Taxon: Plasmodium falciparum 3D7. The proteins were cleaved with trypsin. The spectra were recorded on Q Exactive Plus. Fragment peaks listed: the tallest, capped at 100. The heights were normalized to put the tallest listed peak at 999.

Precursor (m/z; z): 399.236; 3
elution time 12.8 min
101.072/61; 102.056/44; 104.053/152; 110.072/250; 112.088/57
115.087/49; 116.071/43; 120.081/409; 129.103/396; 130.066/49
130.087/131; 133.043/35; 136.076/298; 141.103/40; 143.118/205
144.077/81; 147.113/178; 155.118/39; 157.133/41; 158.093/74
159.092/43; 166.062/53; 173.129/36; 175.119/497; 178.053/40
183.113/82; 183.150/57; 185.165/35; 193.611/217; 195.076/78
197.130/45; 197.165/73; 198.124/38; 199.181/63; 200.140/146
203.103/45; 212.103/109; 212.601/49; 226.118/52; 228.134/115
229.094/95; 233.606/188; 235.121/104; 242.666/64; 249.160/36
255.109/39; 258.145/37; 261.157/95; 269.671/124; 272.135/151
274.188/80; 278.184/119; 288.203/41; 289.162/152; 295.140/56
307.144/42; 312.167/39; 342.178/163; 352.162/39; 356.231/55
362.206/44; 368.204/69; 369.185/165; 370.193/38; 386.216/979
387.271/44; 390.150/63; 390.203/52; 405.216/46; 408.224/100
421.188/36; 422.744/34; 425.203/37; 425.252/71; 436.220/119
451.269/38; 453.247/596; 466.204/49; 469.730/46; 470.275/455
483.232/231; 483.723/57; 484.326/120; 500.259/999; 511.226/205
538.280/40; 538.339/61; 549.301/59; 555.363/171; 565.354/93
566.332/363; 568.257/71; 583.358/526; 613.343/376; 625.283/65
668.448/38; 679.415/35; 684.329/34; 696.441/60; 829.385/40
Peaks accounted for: [(500.259, "y4"), (386.216, "y3"), (453.247, "b4-NH3"), (583.358, "b5"), (175.119, "y1"), (470.275, "b4"), (613.343, "y5"), (566.332, "b5-NH3"), (483.232, "y4-NH3"), (193.611, "y3++"), (555.363, "a5"), (369.185, "y3-NH3"), (342.178, "int. LNN"), (289.162, "y2"), (272.135, "y2-NH3"), (200.140, "int. LN-CO"), (228.134, "int. LN"), (212.103, "int. NP"), (229.094, "int. NN"), (158.093, "y1-NH3"), (368.204, "y3-H2O"), (696.441, "b6"), (112.088, "R-NH3 immonium"), (356.231, "b3"), (668.448, "a6"), (679.415, "b6-NH3")]
Best match: KLNNILNPNR
Probability correct: 0.99
Close rivals: none in contention
Modified residues: none | Backbone bonds with an ion: 7 of 9 | Protein match: Karyopherin beta (PF3D7_0524000, Q8I3M5) | Residues: 1113-1122 | Precursor neutral mass: 1194.686 Da | Order taken from the database: K1-N3